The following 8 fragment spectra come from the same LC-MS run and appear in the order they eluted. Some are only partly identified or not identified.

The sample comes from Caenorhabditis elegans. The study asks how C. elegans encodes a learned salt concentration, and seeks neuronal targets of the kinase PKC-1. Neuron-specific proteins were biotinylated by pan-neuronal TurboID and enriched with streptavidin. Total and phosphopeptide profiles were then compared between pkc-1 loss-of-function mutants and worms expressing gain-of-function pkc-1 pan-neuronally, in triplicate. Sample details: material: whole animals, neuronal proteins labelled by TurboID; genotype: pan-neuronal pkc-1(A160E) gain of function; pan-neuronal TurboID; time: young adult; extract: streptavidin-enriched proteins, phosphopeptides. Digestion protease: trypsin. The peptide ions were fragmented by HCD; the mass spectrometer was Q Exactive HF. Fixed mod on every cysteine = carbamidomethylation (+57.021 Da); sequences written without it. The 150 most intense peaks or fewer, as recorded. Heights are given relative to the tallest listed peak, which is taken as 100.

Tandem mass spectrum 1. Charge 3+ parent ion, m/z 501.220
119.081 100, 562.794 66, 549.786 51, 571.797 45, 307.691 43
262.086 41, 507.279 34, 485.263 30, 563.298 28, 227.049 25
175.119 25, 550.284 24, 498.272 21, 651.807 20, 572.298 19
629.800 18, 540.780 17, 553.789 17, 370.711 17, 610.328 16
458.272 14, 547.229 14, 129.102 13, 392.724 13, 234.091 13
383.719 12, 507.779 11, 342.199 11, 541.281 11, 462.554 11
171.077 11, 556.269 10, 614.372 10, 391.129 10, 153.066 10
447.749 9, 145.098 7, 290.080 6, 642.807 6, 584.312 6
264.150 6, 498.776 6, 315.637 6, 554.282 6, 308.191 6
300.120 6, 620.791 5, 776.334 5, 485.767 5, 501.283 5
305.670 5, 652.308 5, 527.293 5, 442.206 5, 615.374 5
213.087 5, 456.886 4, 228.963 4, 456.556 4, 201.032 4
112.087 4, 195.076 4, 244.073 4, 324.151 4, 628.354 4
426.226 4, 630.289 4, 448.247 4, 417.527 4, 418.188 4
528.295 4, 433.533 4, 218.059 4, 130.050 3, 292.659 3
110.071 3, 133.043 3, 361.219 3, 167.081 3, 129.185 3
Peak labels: [(175.119, "y1 +R"), (614.372, "y5"), (307.691, "y5^2+"), (556.269, "y9^2+"), (620.791, "y10^2+ +E"), (262.086, "b2 +TC"), (391.129, "b3 +E"), (342.199, "y6-H3PO4^2+"), (392.724, "y7-H3PO4^2+"), (507.279, "y9-H3PO4^2+"), (571.797, "y10-H3PO4^2+"), (244.073, "b2-H2O"), (234.091, "a2"), (112.087, "immonium R-NH3"), (133.043, "immonium C(cam)"), (308.191, "y5^2+ 13C"), (507.779, "y9-H3PO4^2+ 13C"), (572.298, "y10-H3PO4^2+ 13C"), (615.374, "y5 13C")]
Interpretation: TCETQTS[Phospho]PSVRR
Chance of being right: 95%
Lower-ranked matches: none
Calculated monoisotopic mass: 1500.6392 Da | Order not fixed by the main ion series: T1-C2, T4-S7, P8-R11

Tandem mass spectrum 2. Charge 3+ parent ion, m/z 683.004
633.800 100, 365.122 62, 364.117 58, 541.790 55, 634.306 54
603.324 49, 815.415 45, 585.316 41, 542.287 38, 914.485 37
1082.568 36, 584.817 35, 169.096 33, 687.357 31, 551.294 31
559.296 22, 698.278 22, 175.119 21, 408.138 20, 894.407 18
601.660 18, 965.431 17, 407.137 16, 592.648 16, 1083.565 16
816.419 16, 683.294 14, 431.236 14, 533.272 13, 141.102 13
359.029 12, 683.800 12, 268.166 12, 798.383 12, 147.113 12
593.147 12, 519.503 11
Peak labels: [(175.119, "y1 +R"), (431.236, "y3 +QQ"), (559.296, "y4 +Q"), (687.357, "y5 +Q"), (815.415, "y6 +Q"), (914.485, "y7 +V"), (1082.568, "y9 +PA"), (541.790, "y9^2+"), (698.278, "b6"), (894.407, "b8 +PV"), (965.431, "b9 +A"), (798.383, "y6-NH3"), (533.272, "y9-NH3^2+"), (407.137, "b3-H2O"), (141.102, "internal AP-CO"), (169.096, "internal AP"), (268.166, "internal APV"), (542.287, "y9^2+ 13C"), (816.419, "y6 13C"), (1083.565, "y9 13C")]
Interpretation: KES[Phospho]TTAPVAPAVQQQQQR
Chance of being right: 40%
Lower-ranked matches: KEST[Phospho]TAPVAPAVQQQQQR, 30%; KESTT[Phospho]APVAPAVQQQQQR, 25%

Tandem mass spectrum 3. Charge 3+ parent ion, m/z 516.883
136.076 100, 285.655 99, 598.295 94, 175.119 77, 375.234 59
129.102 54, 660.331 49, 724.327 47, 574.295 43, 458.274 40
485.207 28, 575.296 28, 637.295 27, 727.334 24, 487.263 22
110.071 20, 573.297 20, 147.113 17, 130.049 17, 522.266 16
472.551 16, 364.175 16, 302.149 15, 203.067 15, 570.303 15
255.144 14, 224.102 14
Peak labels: [(175.119, "y1 +R"), (375.234, "y3 +SI"), (522.266, "y4 +M[Oxidation]"), (637.295, "y5 +D"), (724.327, "y6 +S"), (203.067, "b2 +DS"), (458.274, "y4-CH4SO"), (573.297, "y5-CH4SO"), (660.331, "y6-CH4SO"), (485.207, "b5-H3PO4"), (598.295, "b6-H3PO4"), (727.334, "b7-H3PO4"), (364.175, "b7-H3PO4^2+")]
Interpretation: DSRGS[Phospho]LESDM[Oxidation]SIR
Chance of being right: 70%
Lower-ranked matches: DS[Phospho]RGSLESDM[Oxidation]SIR, 30%

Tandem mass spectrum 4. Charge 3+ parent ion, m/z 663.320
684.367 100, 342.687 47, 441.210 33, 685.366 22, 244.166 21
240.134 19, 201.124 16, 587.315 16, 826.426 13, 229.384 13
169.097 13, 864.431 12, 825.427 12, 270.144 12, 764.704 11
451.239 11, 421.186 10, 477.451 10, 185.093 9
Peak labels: [(244.166, "y2 +PK"), (587.315, "y7"), (684.367, "y8 +P"), (342.687, "y8^2+"), (201.124, "b2 +LS"), (270.144, "b3-H2O"), (169.097, "internal AP"), (185.093, "internal PS"), (240.134, "internal APA"), (441.210, "internal PSGGAA"), (685.366, "y8 13C")]
Interpretation: LSSVPSGGS[Phospho]APAAAAPSGGAAPK
Chance of being right: 20%
Lower-ranked matches: LSS[Phospho]VPSGGSAPAAAAPSGGAAPK, 20%; LSSVPS[Phospho]GGSAPAAAAPSGGAAPK, 15%

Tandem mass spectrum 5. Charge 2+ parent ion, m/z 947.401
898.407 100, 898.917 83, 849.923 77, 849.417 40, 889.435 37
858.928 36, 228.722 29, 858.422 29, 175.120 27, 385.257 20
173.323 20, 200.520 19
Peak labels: [(175.120, "y1 +R"), (385.257, "y3 +PL"), (889.435, "y7"), (898.407, "parent-H3PO4^2+"), (898.917, "parent-H3PO4^2+ 13C")]
Interpretation: YTHRS[Phospho]VT[Phospho]PDYEPLR
Chance of being right: 25%
Lower-ranked matches: YT[Phospho]HRSVT[Phospho]PDYEPLR, 15%; Y[Phospho]THRSVT[Phospho]PDYEPLR, 10%

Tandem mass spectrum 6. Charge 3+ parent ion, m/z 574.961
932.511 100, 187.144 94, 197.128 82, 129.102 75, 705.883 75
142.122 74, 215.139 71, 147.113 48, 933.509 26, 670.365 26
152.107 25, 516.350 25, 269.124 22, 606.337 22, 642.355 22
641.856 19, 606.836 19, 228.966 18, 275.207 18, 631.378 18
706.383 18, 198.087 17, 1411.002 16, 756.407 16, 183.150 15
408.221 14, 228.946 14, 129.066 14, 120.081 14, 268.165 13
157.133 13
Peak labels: [(147.113, "y1 +K"), (275.207, "y2 +K"), (516.350, "y4 +LQ"), (631.378, "y5 +D"), (932.511, "y8 +SDV"), (215.139, "b2 +LT"), (129.102, "y1-H2O"), (606.337, "y11-H3PO4^2+"), (641.856, "y12-H3PO4^2+"), (670.365, "y13-H3PO4^2+"), (705.883, "y14-H3PO4^2+"), (756.407, "y15-H3PO4^2+"), (197.128, "b2-H2O"), (268.165, "b3-H2O"), (187.144, "a2"), (129.066, "internal AG"), (606.836, "y11-H3PO4^2+ 13C"), (642.355, "y12-H3PO4^2+ 13C"), (706.383, "y14-H3PO4^2+ 13C"), (933.509, "y8 13C")]
Interpretation: LTAGAS[Phospho]PISDVDLQKK
Chance of being right: 98%
Lower-ranked matches: none
Calculated monoisotopic mass: 1721.8601 Da | Order not fixed by the main ion series: L1-T2, A3-I8, S9-V11, L13-Q14

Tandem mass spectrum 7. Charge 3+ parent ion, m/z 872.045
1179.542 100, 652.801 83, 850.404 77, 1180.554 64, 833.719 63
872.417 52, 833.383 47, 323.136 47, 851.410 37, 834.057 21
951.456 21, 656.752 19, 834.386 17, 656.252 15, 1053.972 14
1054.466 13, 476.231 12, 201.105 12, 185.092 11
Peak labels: [(850.404, "y7"), (951.456, "y8 +T"), (476.231, "y8^2+"), (1179.542, "y10 +PM"), (833.383, "y7-NH3"), (323.136, "b3-NH3"), (185.092, "internal PS"), (834.386, "y7-NH3 13C"), (851.410, "y7 13C"), (1180.554, "y10 13C")]
Interpretation: QPNAPS[Phospho]SRDETTAPMTPSFTNER
Chance of being right: 25%
Lower-ranked matches: QPNAPSS[Phospho]RDETTAPMTPSFTNER, 15%; QPNAPSSRDET[Phospho]TAPMTPSFTNER, 10%; QPNAPSSRDETT[Phospho]APMTPSFTNER, 10%

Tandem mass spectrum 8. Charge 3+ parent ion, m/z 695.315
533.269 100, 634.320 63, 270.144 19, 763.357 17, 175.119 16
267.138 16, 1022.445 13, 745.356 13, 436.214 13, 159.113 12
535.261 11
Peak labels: [(175.119, "y1 +R"), (436.214, "y4 +SSS"), (533.269, "y5 +P"), (267.138, "y5^2+"), (634.320, "y6 +T"), (763.357, "y7 +E"), (745.356, "y7-H2O")]
Interpretation: AKYEAIS[Phospho]VDTYETPSSSR
Chance of being right: 60%
Lower-ranked matches: AKYEAISVDT[Phospho]YETPSSSR, 20%